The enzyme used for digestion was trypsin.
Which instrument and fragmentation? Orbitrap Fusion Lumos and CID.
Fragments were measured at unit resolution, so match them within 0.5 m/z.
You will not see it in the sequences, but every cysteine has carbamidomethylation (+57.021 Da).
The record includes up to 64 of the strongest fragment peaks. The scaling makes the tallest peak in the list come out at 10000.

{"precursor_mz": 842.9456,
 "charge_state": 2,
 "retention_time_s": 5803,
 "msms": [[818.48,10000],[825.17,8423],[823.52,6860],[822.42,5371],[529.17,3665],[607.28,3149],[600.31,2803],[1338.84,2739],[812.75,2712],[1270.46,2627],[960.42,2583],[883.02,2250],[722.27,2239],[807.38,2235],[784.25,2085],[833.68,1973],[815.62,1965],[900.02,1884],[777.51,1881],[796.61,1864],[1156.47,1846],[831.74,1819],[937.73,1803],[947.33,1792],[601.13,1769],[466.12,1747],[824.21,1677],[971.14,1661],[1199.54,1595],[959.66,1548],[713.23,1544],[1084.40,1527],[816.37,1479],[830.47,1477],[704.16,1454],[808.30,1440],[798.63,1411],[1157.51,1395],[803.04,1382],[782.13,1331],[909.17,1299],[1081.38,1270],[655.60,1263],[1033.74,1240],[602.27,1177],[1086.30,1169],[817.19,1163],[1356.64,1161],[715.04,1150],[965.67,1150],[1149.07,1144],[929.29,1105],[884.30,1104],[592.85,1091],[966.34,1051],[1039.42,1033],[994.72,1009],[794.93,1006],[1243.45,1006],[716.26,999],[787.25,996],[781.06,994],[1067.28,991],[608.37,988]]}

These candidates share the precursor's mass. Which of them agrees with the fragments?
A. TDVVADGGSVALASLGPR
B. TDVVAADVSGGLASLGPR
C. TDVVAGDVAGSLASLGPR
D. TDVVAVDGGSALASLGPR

Answer: A
b and y ions that find a matching peak: 12 for A, 8 for B, 8 for C and 9 for D.

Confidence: 99%
Annotation: 529.17: y5, 600.31: y6, 713.23: y7, 715.04: b8, 784.25: y8 or b9-H2O, 833.68: p-H2O^2+, 1084.40: y12, 1156.47: b13, 1157.51: b13 isotope, 1199.54: y13, 1243.45: b14, 1270.46: y14, 1356.64: b15